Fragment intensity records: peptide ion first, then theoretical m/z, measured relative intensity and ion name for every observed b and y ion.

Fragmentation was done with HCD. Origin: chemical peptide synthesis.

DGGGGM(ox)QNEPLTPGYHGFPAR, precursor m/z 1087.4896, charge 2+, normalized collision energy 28
1. 175.119; 7 y1
2. 343.209; 22 y3
3. 490.277; 5 y4
4. 491.155; 4 b6
5. 547.299; 20 y5
6. 619.214; 5 b7
7. 684.358; 17 y6
8. 733.257; 7 b8
9. 842.416; 3 y15^2
10. 847.421; 3 y7
11. 862.300; 23 b9
12. 904.442; 4 y8
13. 944.444; 3 y17^2
14. 972.955; 5 y18^2
15. 1001.495; 100 y9
16. 1029.976; 14 y20^2
17. 1072.436; 4 b11
18. 1102.543; 21 y10
19. 1173.484; 9 b12
20. 1215.627; 3 y11
21. 1312.680; 43 y12
22. 1441.722; 5 y13

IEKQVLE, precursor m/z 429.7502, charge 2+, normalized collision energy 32
1. 148.060; 100 y1
2. 243.134; 46 b2
3. 261.145; 44 y2
4. 299.682; 4 b5^2
5. 356.224; 38 b6^2
6. 371.229; 21 b3
7. 488.271; 10 y4
8. 499.287; 53 b4
9. 598.356; 66 b5
10. 616.366; 54 y5
11. 745.409; 42 y6

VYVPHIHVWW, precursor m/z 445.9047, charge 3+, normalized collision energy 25
1. 205.097; 59 y1
2. 263.139; 72 b2
3. 298.663; 1 b5^2
4. 362.207; 10 b3
5. 391.176; 31 y2
6. 423.735; 25 b7^2
7. 439.227; 10 y6^2
8. 473.269; 16 b8^2
9. 487.753; 100 y7^2
10. 490.245; 2 y3
11. 537.288; 35 y8^2
12. 566.309; 9 b9^2
13. 596.319; 3 b5
14. 618.819; 45 y9^2
15. 627.304; 4 y4
16. 709.403; 4 b6
17. 740.388; 5 y5
18. 846.462; 37 b7
19. 877.447; 5 y6
20. 945.531; 29 b8
21. 974.500; 46 y7

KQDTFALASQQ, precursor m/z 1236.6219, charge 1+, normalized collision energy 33
1. 147.076; 10 y1
2. 257.161; 10 b2
3. 275.135; 8 y2
4. 362.167; 13 y3
5. 372.188; 25 b3
6. 433.204; 5 y4
7. 473.235; 11 b4
8. 546.288; 5 y5
9. 617.325; 6 y6
10. 620.304; 31 b5
11. 691.341; 75 b6
12. 804.425; 100 b7
13. 875.462; 87 b8
14. 962.494; 34 b9
15. 1090.553; 28 b10

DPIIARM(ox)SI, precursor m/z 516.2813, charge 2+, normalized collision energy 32
1. 132.102; 4 y1
2. 213.087; 44 b2
3. 219.134; 3 y2
4. 326.171; 39 b3
5. 366.169; 1 y3
6. 439.255; 5 b4
7. 458.768; 9 y8^2
8. 510.292; 1 b5
9. 522.270; 10 y4
10. 593.308; 71 y5
11. 666.393; 2 b6
12. 706.392; 100 y6
13. 813.429; 1 b7
14. 819.476; 32 y7
15. 900.461; 2 b8

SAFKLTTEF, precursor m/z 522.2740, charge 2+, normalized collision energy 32
1. 159.076; 28 b2
2. 166.086; 100 y1
3. 295.129; 4 y2
4. 306.145; 4 b3
5. 396.177; 3 y3
6. 434.240; 5 b4
7. 497.224; 2 y4
8. 547.324; 14 b5
9. 610.308; 2 y5
10. 648.372; 9 b6
11. 738.403; 10 y6
12. 749.419; 8 b7
13. 878.462; 8 b8
14. 885.472; 19 y7
15. 956.509; 1 y8